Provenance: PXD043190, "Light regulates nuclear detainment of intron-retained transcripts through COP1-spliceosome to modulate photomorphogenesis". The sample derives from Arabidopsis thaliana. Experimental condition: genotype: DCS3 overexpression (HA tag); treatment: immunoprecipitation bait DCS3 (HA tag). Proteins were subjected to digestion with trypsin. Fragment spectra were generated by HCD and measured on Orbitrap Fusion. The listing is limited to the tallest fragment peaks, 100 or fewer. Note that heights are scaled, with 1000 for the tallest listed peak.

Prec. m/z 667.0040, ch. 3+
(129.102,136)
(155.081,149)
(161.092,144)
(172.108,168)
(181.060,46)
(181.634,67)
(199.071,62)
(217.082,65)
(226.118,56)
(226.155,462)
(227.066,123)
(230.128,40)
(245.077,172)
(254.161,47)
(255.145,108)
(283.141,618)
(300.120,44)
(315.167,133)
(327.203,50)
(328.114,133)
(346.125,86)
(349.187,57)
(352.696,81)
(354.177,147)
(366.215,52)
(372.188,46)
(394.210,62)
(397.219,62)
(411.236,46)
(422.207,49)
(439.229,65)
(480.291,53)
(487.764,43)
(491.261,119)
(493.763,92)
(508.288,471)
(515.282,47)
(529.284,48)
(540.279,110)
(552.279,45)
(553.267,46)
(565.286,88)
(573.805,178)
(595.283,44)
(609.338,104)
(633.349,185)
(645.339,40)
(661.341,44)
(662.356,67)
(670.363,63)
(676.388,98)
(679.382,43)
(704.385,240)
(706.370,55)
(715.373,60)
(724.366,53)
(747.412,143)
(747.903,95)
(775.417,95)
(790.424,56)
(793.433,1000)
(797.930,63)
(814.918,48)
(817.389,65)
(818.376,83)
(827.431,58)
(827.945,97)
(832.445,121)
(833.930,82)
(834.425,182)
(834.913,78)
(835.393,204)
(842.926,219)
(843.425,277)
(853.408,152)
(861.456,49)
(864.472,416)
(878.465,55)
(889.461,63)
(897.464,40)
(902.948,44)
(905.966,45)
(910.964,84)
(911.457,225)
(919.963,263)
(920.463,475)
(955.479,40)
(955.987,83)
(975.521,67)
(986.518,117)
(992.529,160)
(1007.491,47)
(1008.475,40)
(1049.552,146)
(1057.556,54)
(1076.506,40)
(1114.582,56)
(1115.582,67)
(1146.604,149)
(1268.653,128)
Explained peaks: y2 161.09 | y4 315.17 | y5 372.19 | y7 540.28 | y9 793.43 | y9++ 397.22 | y10 864.47 | y11 992.53 | y12 1049.55 | y13 1146.60 | y13++ 573.81 | b2 245.08 | b3 346.13 | b8 853.41 | b10 1007.49 | b17++ 842.93 | b19++ 919.96 | b20++ 955.48 | b2-H2O 227.07 | b3-H2O 328.11 | b5-H2O 553.27 | b8-H2O 835.39 | b12-NH3++ 595.28 | b19-H2O++ 910.96 | b19-NH3++ 911.46 | a2 217.08 | internal PG 155.08 | internal QP 226.12 | internal PK 226.16 | internal PR 254.16 | internal PGQ 283.14 | internal TPK 327.20 | internal PGQA 354.18 | internal KPGQ 411.24 | internal PKPGQ 508.29 | b17++ 13C 843.43 | b19++ 13C 920.46 | b20++ 13C 955.99
What it could be:
#1 EDTPKPGQPGQAPRPAGPGAA	high, 99%
Mods: none; Theoretical neutral mass: 1997.9919 Da; Precursor mass error: -0.9 ppm; Share of listed intensity explained: 61%; Neutral mass: 1997.990 Da; Specificity: one end was not made by the enzyme